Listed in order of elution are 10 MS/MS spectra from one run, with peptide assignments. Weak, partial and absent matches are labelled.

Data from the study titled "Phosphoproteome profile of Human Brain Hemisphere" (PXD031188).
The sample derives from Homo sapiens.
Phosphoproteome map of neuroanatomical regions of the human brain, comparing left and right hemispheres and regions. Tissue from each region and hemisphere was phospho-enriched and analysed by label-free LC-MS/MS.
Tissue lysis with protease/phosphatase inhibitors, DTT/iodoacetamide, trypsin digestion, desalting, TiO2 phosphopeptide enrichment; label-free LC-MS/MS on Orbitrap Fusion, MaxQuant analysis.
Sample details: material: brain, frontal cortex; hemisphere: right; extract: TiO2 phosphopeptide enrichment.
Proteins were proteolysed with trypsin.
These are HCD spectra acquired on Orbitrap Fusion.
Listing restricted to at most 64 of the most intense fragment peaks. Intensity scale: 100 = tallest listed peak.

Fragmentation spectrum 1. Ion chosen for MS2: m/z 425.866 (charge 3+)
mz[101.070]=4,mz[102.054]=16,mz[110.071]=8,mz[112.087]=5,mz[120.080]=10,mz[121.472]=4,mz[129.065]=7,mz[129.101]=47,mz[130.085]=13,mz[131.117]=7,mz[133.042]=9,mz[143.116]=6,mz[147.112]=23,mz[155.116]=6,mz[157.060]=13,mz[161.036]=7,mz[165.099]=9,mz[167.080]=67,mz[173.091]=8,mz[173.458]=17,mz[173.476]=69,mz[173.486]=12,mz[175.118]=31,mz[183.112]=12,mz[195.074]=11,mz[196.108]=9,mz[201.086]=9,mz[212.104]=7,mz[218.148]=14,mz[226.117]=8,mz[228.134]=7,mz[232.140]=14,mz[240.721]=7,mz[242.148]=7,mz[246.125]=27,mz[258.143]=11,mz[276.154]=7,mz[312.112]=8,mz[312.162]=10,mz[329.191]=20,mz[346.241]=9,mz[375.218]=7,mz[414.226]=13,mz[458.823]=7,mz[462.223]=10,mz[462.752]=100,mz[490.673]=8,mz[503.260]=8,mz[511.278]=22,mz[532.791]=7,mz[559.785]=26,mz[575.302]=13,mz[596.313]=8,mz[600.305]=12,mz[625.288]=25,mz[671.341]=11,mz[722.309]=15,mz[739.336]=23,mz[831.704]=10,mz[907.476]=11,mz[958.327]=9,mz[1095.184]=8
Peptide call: SS[+79.9663]PPRAPSSPGR (0.75); alternatively S[+79.9663]SPPRAPSSPGR (0.20)
Measured neutral mass: 1274.576 Da
Peaks accounted for for the first candidate:
112.087,immonium R-NH3
157.060,b2-H3PO4
165.099,y3^2
175.118,y1
232.140,y2
312.162,y3-NH3
329.191,y3
414.226,y8^2
462.752,y9^2
503.260,y5
511.278,y10^2
596.313,PRAPSS internal
600.305,y6
671.341,y7
907.476,y9-NH3

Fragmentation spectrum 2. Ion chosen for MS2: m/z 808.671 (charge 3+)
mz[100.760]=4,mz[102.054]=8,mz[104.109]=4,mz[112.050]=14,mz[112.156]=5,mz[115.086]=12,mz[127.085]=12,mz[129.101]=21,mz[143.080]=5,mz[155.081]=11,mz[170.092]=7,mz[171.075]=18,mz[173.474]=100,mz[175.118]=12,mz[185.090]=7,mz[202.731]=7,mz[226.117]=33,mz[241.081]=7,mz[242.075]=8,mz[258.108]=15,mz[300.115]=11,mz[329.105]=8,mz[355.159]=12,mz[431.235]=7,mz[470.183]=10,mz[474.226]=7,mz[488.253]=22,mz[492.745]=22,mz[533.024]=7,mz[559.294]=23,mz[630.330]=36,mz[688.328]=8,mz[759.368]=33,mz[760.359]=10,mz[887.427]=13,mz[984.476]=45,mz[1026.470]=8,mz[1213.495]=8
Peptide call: GSDSES[+79.9663]KPDQEAEPQEAAGAQGR (0.30); alternatively GS[+79.9663]DSESKPDQEAEPQEAAGAQGR (0.30); alternatively GSDS[+79.9663]ESKPDQEAEPQEAAGAQGR (0.30)
Measured neutral mass: 2422.991 Da
Peaks accounted for for the first candidate:
102.054,immonium E
175.118,y1
242.075,b3-H2O
329.105,b4-H2O
355.159,EPQ internal
431.235,y4
470.183,PDQE internal
488.253,y5
492.745,y10^2
559.294,y6
630.330,y7
759.368,y8
887.427,y9
984.476,y10
1213.495,b12-H3PO4

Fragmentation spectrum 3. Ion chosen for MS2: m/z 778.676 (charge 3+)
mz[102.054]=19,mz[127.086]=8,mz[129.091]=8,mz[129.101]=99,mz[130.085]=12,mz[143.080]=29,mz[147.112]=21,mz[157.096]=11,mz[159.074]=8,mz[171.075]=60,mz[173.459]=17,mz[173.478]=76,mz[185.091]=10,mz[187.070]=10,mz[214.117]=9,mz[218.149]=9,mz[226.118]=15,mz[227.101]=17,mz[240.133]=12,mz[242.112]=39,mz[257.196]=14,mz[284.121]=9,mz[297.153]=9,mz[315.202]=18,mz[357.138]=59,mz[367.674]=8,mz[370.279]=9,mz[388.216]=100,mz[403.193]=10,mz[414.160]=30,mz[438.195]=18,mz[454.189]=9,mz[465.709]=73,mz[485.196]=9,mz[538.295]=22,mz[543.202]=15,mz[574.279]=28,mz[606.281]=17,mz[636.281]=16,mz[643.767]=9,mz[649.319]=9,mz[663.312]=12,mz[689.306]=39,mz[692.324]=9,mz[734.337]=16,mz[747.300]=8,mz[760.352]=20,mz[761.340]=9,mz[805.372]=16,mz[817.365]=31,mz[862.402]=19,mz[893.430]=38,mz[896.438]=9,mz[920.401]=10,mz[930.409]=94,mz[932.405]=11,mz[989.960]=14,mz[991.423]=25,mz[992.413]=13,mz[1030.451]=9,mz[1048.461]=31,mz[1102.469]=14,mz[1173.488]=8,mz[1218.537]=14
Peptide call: not identified
Measured neutral mass: 2333.006 Da

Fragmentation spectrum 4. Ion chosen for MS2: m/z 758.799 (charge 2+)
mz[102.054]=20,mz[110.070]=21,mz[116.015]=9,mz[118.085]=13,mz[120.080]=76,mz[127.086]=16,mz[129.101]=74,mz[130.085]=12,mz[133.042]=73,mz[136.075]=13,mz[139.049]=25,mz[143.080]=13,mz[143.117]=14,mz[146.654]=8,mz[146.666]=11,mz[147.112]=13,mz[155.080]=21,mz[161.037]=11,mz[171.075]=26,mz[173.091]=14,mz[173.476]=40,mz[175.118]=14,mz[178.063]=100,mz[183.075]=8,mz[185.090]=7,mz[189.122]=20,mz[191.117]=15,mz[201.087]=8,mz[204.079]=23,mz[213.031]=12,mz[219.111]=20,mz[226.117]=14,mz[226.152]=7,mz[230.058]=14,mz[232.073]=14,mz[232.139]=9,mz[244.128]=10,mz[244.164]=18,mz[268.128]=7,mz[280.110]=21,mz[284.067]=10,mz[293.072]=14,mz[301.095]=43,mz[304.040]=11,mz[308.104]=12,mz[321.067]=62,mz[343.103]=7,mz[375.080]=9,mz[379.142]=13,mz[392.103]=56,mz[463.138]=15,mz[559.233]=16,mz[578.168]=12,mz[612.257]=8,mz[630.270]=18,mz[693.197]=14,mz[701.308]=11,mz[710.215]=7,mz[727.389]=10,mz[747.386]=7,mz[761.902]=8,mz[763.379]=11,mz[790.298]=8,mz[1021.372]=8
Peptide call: C[+57.0215]C[+57.0215]AADDKEAC[+57.0215]FAV (0.99)
Bond coverage: 8 of 12; Measured neutral mass: 1515.583 Da; Order not shown by the fragments: K7-A9, C10-F11
Peaks accounted for:
102.054,immonium E
118.085,y1
120.080,immonium F
133.042,a1
189.122,y2
293.072,a2
321.067,b2
379.142,AC[+57.0215]F internal
392.103,b3
463.138,b4
578.168,b5
693.197,b6
1021.372,b9

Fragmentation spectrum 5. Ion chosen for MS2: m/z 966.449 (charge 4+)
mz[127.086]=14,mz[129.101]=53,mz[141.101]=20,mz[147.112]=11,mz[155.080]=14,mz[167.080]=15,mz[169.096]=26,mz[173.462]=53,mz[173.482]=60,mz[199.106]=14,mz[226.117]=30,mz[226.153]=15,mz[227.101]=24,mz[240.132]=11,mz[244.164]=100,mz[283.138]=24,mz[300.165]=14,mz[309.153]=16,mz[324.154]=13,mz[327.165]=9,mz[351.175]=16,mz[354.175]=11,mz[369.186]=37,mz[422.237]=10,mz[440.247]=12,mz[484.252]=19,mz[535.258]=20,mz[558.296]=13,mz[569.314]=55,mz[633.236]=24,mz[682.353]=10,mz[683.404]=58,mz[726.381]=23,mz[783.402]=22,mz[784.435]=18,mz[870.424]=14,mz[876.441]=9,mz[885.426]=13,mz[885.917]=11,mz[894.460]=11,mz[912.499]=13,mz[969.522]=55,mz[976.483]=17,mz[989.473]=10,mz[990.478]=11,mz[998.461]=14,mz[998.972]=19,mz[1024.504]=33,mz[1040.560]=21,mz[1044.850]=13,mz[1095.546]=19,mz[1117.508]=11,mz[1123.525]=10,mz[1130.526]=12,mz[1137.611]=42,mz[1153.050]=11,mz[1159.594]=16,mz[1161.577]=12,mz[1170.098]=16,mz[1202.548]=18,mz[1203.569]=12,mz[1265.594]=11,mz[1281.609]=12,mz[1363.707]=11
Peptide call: GNKSPS[+79.9663]PPDGS[+79.9663]PAATPEIRVN[+0.9840]HEPEPAGGATPGATLPK (0.55); alternatively GNKS[+79.9663]PS[+79.9663]PPDGSPAATPEIRVNHEPEPAGGATPGATLPK isolated at M+1 (0.20); alternatively GNKS[+79.9663]PSPPDGS[+79.9663]PAATPEIRVNHEPEPAGGATPGATLPK isolated at M+1 (0.05)
Measured neutral mass: 3861.767 Da
Peaks accounted for for the first candidate:
129.101,y1-H2O
147.112,y1
226.117,PAG internal
226.153,y2-H2O
240.132,PAA internal
244.164,y2
283.138,b3-NH3
300.165,b3
324.154,PEP internal
327.165,GATP internal
354.175,PAGGA internal
369.186,b4-H2O
440.247,PGATL internal
484.252,b5
569.314,y13^2
633.236,b6-H2O
682.353,y15^2
683.404,y7
912.499,y10
969.522,y11
1040.560,y12
1137.611,y13
1161.577,y23-NH3^2
1170.098,y23^2
1363.707,y15

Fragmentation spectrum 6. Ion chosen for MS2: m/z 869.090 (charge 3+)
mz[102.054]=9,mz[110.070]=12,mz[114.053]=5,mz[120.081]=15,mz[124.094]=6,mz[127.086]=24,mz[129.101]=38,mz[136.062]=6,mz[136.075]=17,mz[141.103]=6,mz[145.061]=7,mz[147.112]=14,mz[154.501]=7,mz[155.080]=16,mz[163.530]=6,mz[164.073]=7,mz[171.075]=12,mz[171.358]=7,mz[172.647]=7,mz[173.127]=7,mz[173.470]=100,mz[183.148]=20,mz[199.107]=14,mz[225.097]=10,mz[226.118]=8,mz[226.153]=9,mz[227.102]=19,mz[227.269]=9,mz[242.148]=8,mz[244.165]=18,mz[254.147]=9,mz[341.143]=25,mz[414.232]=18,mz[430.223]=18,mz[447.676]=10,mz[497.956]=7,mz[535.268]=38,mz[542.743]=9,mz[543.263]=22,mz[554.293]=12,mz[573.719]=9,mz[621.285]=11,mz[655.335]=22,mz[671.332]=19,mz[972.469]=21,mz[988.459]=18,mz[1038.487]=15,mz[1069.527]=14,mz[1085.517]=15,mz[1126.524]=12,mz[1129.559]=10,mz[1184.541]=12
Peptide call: GSDGSVGPVGPAGP[+15.9949]IGSAGPP[+15.9949]GFP[+15.9949]GAP[+15.9949]GPK (0.25); alternatively GSDGSVGPVGPAGPIGSAGP[+15.9949]P[+15.9949]GFP[+15.9949]GAP[+15.9949]GPK (0.05)
Measured neutral mass: 2604.248 Da
Peaks accounted for for the first candidate:
120.081,immonium F
129.101,y1-H2O
145.061,b2
147.112,y1
199.107,y4-NH3^2
226.118,GPA internal
226.153,y2-H2O
244.165,y2
254.147,VGP internal
414.232,y4
430.223,y9^2
535.268,y11^2
655.335,y7
671.332,y15^2
972.469,y10
1038.487,b13
1069.527,y11

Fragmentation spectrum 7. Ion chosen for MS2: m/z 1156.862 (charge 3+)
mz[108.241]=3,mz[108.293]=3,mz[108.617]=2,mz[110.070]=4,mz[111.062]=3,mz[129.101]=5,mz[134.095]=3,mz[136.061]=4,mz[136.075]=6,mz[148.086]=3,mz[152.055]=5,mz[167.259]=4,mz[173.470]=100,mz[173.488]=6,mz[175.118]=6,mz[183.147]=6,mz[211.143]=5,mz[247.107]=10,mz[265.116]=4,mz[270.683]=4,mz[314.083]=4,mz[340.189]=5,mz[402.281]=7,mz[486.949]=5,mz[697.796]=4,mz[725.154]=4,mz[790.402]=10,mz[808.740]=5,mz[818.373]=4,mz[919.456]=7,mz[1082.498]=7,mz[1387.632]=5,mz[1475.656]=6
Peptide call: YTVPLPS[+79.9663]PVQDSENLSGESGTFYEGTDDKVR isolated at M+1 (0.25); alternatively YTVPLPSPVQDSENLSGES[+79.9663]GTFYEGTDDKVR isolated at M+1 (0.10); alternatively YTVPLPSPVQDSENLS[+79.9663]GESGTFYEGTDDKVR isolated at M+1 (0.10); alternatively YTVPLPSPVQDS[+79.9663]ENLSGESGTFYEGTDDKVR isolated at M+1 (0.05)
Measured neutral mass: 3467.564 Da (M+1 peak)
Peaks accounted for for the first candidate:
136.075,immonium Y
175.118,y1
247.107,b2-H2O
265.116,b2
402.281,y3
790.402,y7
919.456,y8
1082.498,y9
1387.632,y12
1475.656,b13-H2O

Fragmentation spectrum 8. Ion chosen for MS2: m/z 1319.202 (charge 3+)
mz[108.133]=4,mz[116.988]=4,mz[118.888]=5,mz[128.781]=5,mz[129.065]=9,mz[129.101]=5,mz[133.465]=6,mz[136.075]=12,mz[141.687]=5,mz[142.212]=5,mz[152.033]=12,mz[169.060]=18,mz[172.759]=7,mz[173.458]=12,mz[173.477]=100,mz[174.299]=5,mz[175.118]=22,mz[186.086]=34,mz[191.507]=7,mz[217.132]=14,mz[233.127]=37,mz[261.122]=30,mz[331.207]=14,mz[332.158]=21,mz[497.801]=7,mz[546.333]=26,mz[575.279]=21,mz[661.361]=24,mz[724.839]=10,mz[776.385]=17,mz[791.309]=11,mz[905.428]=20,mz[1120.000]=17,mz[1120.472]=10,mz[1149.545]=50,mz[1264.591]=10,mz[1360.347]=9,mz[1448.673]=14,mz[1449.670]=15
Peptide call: GQPY[+79.9663]ATEWSDDESGNPFGGSETN[+0.9840]GGANPFEDDSKGVR (0.65); alternatively GQPYATEWSDDESGNPFGGS[+79.9663]ETNGGANPFEDDSKGVR isolated at M+1 (0.05)
Measured neutral mass: 3954.584 Da
Peaks accounted for for the first candidate:
129.065,GA internal
136.075,immonium Y
169.060,b2-NH3
175.118,y1
186.086,b2
331.207,y3
546.333,y5
575.279,y10^2
661.361,y6
724.839,y14^2
776.385,y7
905.428,y8
1120.000,y22^2
1149.545,y10
1448.673,y14
1449.670,y14+i

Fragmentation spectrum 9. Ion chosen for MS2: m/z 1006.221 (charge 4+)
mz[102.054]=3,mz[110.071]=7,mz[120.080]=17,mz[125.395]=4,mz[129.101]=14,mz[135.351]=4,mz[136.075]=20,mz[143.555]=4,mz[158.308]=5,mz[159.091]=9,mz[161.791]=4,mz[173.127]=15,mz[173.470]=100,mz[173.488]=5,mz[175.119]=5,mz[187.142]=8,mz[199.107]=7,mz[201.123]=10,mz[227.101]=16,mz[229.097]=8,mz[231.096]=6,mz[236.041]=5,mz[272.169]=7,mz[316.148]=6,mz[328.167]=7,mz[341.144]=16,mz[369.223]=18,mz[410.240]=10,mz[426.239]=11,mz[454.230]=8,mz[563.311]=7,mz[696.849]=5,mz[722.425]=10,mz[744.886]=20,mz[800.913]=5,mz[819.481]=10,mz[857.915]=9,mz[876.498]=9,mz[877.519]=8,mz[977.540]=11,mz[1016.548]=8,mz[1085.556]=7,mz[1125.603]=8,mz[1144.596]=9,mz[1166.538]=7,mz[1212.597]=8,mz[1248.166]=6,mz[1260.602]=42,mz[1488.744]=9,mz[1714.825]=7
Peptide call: SLDPMVYMNDKS[+79.9663]PLT[+79.9663]PEKEVGYLEFTGPPQKPPR isolated at M+1 (0.60); alternatively SLDPMVYMNDKS[+79.9663]PLTPEKEVGY[+79.9663]LEFTGPPQKPPR isolated at M+1 (0.10); alternatively SLDPMVY[+79.9663]MNDKS[+79.9663]PLTPEKEVGYLEFTGPPQKPPR isolated at M+1 (0.05)
Measured neutral mass: 4020.855 Da (M+1 peak)
Peaks accounted for for the first candidate:
102.054,immonium E
120.080,immonium F
136.075,immonium Y
173.127,a2
175.119,y1
201.123,b2
272.169,y2
316.148,b3
328.167,PMV internal
369.223,y3
410.240,y7^2
722.425,y6
819.481,y7
876.498,y8
977.540,y9

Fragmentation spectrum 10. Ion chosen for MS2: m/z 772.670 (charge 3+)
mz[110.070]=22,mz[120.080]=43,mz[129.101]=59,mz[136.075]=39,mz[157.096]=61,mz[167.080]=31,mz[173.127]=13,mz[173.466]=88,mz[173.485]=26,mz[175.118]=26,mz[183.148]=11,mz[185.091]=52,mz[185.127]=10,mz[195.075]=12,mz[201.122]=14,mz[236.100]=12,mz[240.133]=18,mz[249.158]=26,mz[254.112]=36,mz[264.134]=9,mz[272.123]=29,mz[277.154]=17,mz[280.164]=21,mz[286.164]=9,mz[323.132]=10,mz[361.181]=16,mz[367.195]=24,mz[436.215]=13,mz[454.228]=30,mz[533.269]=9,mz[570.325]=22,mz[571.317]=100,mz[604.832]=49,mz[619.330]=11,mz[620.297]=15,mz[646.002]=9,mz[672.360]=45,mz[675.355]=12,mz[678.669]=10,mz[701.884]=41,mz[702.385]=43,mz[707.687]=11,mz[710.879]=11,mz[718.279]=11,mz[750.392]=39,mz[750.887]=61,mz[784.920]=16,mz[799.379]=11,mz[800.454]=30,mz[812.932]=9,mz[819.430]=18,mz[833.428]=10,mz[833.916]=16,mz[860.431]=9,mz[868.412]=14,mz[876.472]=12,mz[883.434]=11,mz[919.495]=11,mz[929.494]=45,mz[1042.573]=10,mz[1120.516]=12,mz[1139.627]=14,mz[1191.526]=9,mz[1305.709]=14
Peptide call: SPSLS[+79.9663]PS[+79.9663]PPS[+79.9663]PLEKTPLGER (0.90)
Bond coverage: 11 of 19; Measured neutral mass: 2314.988 Da; Order not shown by the fragments: S1-P2, L4-S7, P8-S10, P16-L17, G18-E19
Peaks accounted for:
157.096,a2
167.080,b2-H2O
173.127,SL-CO internal
175.118,y1
185.091,b2
201.122,SL internal
254.112,b3-H2O
272.123,b3
277.154,y5-H2O^2
286.164,y5^2
361.181,y3
367.195,b4-H2O
454.228,b5-H3PO4
570.325,y10^2
571.317,y5
604.832,y11-H3PO4^2
672.360,y6
701.884,y13-H3PO4^2
702.385,y13-H3PO4^2+i
718.279,b7-H3PO4
750.887,y13^2
800.454,y7
833.916,y15-H3PO4^2
929.494,y8
1042.573,y9
1139.627,y10
1305.709,y12-H3PO4